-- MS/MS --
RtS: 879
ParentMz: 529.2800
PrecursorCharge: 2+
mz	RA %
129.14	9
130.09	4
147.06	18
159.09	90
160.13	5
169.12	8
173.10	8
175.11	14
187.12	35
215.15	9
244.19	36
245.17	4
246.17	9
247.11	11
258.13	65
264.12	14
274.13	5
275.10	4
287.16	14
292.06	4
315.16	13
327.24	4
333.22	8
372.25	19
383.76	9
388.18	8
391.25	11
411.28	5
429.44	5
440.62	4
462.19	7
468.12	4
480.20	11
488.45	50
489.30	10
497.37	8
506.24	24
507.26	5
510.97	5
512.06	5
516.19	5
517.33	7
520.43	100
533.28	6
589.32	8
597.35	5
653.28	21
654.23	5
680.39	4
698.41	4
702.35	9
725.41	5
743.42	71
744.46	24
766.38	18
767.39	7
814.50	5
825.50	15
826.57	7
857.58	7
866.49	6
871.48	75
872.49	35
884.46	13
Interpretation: SVGAPLAEGEK
Certainty: confident
PTMs: none | Elemental formula: C45H76N12O17 | Monoisotopic mass: 1056.5451 Da | Protein match: Phosphoenolpyruvate carboxykinase [GTP] (pckG, B8I519) | Residues: 169-179 | Organism: Ruminiclostridium cellulolyticum | Stretches of unproven order: S1-V2, P5-L6, G9-E10
Peaks accounted for: y(1)-H2O 129.14 | y(1) 147.06 | a(2) 159.09 | b(2)-H2O 169.12 | b(2) 187.12 | b(3) 244.19 | y(2)-H2O or y(5)-H2O^2 258.13 | a(4) 287.16 | b(4) 315.16 | y(3) 333.22 | y(7)^2 372.25 | y(4) 462.19 | a(6) 497.37 | y(5)-NH3 516.19 | prec-H2O^2 520.43 | y(5) 533.28 | y(7) 743.42 | y(7) isotope 744.46 | y(8) 814.50 | y(9) 871.48 | y(9) isotope 872.49

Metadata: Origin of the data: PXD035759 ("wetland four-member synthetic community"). Cell pellets lysed in SDS/DTT buffer at 60 °C, TCA/acetone precipitation, filter-aided sample preparation with Trypsin/LysC digestion; 2D-LC-MS/MS, label-free, on an Orbitrap instrument. Recorded for this sample: organism: Ruminiclostridium cellulolyticum + Desulfovibrio vulgaris + Methanospirillum hungatei + Methanosaeta concilii; strain: H10 + Hildenborough + JF-1 + GP6; material: cells (quad-culture cell pellet); medium: modified VM medium with 10 g/L cellulose. Digestion protease: trypsin. Measured on LTQ Orbitrap Elite (HCD). The fragment scans are low resolution (about ±0.5 m/z).